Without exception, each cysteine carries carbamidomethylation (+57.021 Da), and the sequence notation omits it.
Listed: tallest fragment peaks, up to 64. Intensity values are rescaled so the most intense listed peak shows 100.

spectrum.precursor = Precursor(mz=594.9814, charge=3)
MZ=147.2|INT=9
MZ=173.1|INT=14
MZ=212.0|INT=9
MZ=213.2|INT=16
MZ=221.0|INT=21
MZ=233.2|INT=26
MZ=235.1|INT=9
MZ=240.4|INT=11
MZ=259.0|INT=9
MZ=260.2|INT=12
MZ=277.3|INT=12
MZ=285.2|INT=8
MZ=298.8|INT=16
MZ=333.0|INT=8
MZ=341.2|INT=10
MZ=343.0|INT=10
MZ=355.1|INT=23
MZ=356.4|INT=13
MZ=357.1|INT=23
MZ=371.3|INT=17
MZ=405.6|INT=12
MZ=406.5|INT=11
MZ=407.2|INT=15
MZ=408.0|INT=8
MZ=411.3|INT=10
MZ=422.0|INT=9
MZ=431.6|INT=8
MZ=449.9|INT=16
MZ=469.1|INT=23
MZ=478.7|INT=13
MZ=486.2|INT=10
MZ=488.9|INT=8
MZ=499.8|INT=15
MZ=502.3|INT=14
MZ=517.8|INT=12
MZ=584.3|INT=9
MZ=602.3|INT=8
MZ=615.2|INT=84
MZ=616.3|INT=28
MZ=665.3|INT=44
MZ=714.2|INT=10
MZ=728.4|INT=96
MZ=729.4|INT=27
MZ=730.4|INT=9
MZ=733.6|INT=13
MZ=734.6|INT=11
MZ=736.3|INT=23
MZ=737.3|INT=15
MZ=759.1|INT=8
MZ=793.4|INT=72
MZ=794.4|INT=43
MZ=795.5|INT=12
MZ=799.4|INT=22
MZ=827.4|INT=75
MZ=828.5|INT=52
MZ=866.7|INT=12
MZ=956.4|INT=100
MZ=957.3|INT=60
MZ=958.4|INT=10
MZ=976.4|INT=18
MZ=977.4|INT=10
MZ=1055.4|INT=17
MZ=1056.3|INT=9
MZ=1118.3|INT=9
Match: KGTAQEIVYGAFEEIK
Match probability: 99%
PTMs: none; Chemical formula: C81H127N19O26; Calculated monoisotopic mass: 1781.9200 Da; Error: +1.3 ppm; Explained intensity: 56%; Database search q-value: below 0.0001; Protein match: Small ribosomal subunit protein uS7 (rpsG, D6GR11); Residues: 36-51; Neutral mass: 1781.922 Da; Order taken from the database: K1-G2, T3-Q5, F12-E14, I15-K16
Fragment matches:
y2	260.2
y5²⁺	333.0
b5-NH3	469.1
y8²⁺	478.7
b5	486.2
b6	615.2
b6 iso1	616.3
y5	665.3
b7	728.4
b7 iso1	729.4
y6	736.3
y7	793.4
y7 iso1	794.4
y14²⁺	799.4
b8	827.4
y8	956.4
y8 iso1	957.3
y9	1055.4
y9 iso1	1056.3

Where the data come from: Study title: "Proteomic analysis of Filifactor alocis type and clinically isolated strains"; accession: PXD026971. Species sampled: Filifactor alocis. The study compares the whole proteomes of a Filifactor alocis reference strain and nine clinical oral isolates by label-free quantification, in triplicate cultures per strain. Strains carrying the RTX toxin gene ftxA are compared with strains lacking it. Experimental condition: material: cells; medium: fastidious anaerobe agar; time: 3 days; extract: tryptic digest (PreOmics iST). The digestion used trypsin. Acquisition details: instrument Orbitrap Fusion, fragmentation HCD. Fragment m/z values are accurate only to about 0.5.